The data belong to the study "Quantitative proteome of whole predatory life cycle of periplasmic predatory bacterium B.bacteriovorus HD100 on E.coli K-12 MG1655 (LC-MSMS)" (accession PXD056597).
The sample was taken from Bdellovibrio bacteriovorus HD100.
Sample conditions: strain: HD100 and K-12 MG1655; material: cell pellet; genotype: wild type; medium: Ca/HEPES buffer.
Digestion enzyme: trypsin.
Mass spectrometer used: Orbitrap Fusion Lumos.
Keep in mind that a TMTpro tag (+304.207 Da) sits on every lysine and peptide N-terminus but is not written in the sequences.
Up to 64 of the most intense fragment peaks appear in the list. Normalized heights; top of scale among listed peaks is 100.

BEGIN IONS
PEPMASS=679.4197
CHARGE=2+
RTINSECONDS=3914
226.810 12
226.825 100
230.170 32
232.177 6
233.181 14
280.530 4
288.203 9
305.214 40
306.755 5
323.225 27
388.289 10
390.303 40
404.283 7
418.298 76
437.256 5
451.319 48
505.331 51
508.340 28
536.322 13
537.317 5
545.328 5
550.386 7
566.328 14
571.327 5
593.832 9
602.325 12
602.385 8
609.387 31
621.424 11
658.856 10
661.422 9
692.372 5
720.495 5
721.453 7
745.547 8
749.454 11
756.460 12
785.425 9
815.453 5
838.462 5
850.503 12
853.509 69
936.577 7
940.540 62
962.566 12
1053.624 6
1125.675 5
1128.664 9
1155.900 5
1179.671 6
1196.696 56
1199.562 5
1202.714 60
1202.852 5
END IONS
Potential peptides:
1. ISPFTGK (confidence 0.99)
Modifications: only the fixed ones | Molecular formula: C51[13C]14H106N10[15N]4O16 | Precursor mass error: -1.0 ppm | Intensity explained: 48% | Cleavages seen: 6 of 6 | Taxon: Bdellovibrio bacteriovorus
Annotated peaks: 305.214 cleaved tag; 390.303 a1; 418.298 b1; 451.319 y1; 505.331 b2; 508.340 y2; 602.385 b3; 609.387 y3; 721.453 a4; 749.454 b4; 756.460 y4; 850.503 b5; 853.509 y5; 940.540 y6